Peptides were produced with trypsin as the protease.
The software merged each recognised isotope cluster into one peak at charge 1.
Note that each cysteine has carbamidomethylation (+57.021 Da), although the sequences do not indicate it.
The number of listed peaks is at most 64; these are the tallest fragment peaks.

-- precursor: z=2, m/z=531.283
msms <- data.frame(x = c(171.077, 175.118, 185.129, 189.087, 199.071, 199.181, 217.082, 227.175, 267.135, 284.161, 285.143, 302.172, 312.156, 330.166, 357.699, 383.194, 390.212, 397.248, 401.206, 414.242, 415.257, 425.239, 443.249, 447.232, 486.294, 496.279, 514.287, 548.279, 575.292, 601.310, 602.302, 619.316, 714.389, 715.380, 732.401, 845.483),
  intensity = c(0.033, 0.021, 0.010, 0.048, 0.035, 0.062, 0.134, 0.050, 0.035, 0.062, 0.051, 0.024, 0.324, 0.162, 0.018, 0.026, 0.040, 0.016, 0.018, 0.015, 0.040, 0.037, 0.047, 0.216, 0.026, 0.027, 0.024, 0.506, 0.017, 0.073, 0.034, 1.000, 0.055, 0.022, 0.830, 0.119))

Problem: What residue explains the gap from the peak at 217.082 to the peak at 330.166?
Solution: Difference 113.084, in line with leucine or isoleucine (L/I) (residue mass 113.084).

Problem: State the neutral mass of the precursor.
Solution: 1060.551 Da, the result of (m/z minus 1.00728) times 2.

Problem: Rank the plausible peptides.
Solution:
* N(deam)TILATGGTGR [98%]

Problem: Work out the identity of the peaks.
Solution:
ion	m/z
y1	175.12
internal LA	185.13
a2	189.09
b2-H2O	199.07
internal IL-CO	199.18
b2	217.08
internal IL	227.18
a3	302.17
b3-H2O	312.16
b3	330.17
y8-H2O++	357.70
y4	390.21
y9-H2O++	414.24
a4	415.26
b4-H2O	425.24
b4	443.25
y5	447.23
a5	486.29
b5-H2O	496.28
b5	514.29
y6	548.28
y7-H2O	601.31
y7	619.32
y8-H2O	714.39
y8-NH3	715.38
y8	732.40
y9	845.48

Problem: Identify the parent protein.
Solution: Succinate dehydrogenase [ubiquinone] flavoprotein subunit, mitochondrial (LOC118271964, A0A9R0D881, Spodoptera frugiperda), residues 243 to 253; number of other genes with the same peptide: 3.